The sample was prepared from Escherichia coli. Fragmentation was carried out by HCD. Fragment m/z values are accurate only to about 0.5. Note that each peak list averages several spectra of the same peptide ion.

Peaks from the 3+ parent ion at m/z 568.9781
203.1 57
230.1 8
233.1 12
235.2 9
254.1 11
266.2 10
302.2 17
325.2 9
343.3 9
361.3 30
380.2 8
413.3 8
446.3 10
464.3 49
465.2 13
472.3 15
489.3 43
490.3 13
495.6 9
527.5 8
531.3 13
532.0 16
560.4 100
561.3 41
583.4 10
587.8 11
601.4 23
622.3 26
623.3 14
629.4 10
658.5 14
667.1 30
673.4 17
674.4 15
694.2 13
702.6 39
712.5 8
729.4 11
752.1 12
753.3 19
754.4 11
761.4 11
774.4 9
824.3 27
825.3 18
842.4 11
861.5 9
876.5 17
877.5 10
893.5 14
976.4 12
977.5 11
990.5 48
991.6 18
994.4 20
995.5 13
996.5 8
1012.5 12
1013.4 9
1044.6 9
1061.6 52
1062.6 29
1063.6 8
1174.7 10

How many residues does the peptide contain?
Residues: 16.

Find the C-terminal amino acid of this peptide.
K (lysine).

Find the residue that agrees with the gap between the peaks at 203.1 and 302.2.
Observed 99.1, residue mass 99.1, matched to valine (V).

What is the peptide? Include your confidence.
AMVAGTLANFQHPTL[Label:13C(6)]K (0.99)

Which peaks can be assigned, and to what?
* 203.1 = b2
* 1061.6 = y9
* 464.3 = y4
* 990.5 = y8
* 702.6 = y13^2+
* 667.1 = y12^2+
* 1062.6 = y9 M+1
* 601.4 = y5
* 991.6 = y8 M+1
* 302.2 = b3
* 876.5 = y7
* 465.2 = y4 M+1
* 531.3 = b6 or y9^2+
* 752.1 = y14^2+
* 976.4 = b10
* 587.8 = y10^2+
* 729.4 = y6
* 1174.7 = y10
* 583.4 = y5-H2O
* 266.2 = y2
* 877.5 = y7 M+1
* 446.3 = y4-H2O
* 712.5 = y6-NH3

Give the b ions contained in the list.
b2, b3 and b10.